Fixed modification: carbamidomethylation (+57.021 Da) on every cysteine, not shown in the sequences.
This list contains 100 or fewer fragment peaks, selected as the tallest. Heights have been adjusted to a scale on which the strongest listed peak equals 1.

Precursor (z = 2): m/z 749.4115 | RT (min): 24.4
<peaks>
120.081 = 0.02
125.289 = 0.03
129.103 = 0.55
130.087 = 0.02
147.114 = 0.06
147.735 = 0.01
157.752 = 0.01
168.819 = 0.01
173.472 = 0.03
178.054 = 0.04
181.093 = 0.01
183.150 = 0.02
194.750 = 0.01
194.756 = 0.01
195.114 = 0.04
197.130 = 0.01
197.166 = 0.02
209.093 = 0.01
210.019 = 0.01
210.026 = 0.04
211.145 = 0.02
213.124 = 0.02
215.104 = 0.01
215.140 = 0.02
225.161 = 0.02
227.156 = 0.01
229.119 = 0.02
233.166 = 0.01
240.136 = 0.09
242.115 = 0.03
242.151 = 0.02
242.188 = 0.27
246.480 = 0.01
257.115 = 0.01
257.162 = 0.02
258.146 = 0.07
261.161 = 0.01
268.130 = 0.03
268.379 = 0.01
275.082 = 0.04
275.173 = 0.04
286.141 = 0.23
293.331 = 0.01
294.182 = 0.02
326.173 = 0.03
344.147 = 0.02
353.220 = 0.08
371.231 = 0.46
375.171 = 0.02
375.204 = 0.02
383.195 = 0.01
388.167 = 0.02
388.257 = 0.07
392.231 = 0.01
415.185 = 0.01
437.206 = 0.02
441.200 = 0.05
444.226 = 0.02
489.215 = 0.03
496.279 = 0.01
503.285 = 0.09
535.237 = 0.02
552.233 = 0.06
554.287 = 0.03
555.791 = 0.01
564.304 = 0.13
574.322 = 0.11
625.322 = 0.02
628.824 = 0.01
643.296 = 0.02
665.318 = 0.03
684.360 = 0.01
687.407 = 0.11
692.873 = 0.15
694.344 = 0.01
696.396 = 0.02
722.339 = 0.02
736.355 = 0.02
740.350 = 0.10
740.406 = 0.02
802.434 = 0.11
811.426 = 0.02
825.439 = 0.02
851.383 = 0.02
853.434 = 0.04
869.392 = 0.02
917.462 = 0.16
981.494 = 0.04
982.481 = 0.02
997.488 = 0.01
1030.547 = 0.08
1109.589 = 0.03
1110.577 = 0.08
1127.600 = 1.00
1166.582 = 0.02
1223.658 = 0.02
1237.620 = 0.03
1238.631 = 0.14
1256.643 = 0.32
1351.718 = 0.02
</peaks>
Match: IKEPLDDLADLQK
Posterior probability: 99%
Modified residues: none
Elemental formula: C66H112N16O23
Monoisotopic mass: 1496.8086 Da
Precursor mass error: -0.1 ppm
Explained intensity: 74%
Bonds covered: 12 of 12
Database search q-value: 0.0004
Measured neutral mass: 1496.808 Da
Ion assignments:
y1+	147.114
y2+	275.173
y3+	388.257
y4+	503.285
y5+	574.322
y6+	687.407
y7+	802.434
y8+	917.462
y9+	1030.547
y10+	1127.600
y10++	564.304
y11+	1256.643
y11++	628.824
y12++	692.873
b2+	242.188
b3+	371.231
b6+	696.396
b7+	811.426
b10+	1110.577
b10++	555.791
b11+	1223.658
b12+	1351.718
y1-H2O+	129.103
y1-NH3+	130.087
y2-H2O+	257.162
y2-NH3+	258.146
y10-H2O+	1109.589
y11-H2O+	1238.631
y12-NH3++	684.360
b2-NH3+	225.161
b3-H2O+	353.220
prec-H2O++	740.406
int. PL-CO	183.150
int. PL	211.145
int. LD	229.119
int. LQ	242.151
int. PLD	326.173
int. LDD	344.147
int. DDLA	415.185
int. PLDD	441.200
int. PLDDL	554.287
int. PLDDLA	625.322

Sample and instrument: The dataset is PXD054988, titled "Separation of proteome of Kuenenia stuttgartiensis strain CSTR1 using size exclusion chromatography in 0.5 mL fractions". The biological source of the sample is Candidatus Kuenenia stuttgartensis. Experimental condition: run type: fraction series; strain: CSTR1; material: cell extract; extract: size exclusion fraction F4 (0.5 mL); fraction: F4. The protease here was trypsin. Precursors were fragmented using HCD; instrument: Orbitrap Fusion.